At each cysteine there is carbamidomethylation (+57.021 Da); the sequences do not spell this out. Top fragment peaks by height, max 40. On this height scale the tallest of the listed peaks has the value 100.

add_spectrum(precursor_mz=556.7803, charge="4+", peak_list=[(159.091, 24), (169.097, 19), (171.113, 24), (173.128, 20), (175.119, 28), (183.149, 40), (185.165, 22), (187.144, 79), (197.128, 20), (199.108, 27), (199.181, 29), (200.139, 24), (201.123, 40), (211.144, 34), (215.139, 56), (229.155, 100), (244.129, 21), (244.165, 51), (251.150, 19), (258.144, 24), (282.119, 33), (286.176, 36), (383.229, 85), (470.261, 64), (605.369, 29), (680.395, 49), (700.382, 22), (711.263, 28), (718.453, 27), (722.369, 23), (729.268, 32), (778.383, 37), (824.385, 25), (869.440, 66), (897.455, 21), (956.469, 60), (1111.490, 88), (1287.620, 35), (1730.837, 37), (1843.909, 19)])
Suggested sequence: FEPIFLDIFQNPYEEPPK at M+1 [30%] / VGSHITGGDIYGIVNENSLIK + a potassium ion in place of a proton (+37.956 Da) (site open) [15%]
Observed mass: 2223.092 Da (M+1 peak)
Peak labels (best match): {"y2": 244.17, "y3^2": 171.11, "y4": 470.26}

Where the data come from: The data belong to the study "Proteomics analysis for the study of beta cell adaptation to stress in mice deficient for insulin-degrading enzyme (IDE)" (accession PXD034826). The sample was taken from Mus musculus. The peptides result from digestion with trypsin. Instrument | timsTOF. Fragment peaks have been charge-reduced to 1+ wherever their charge could be determined.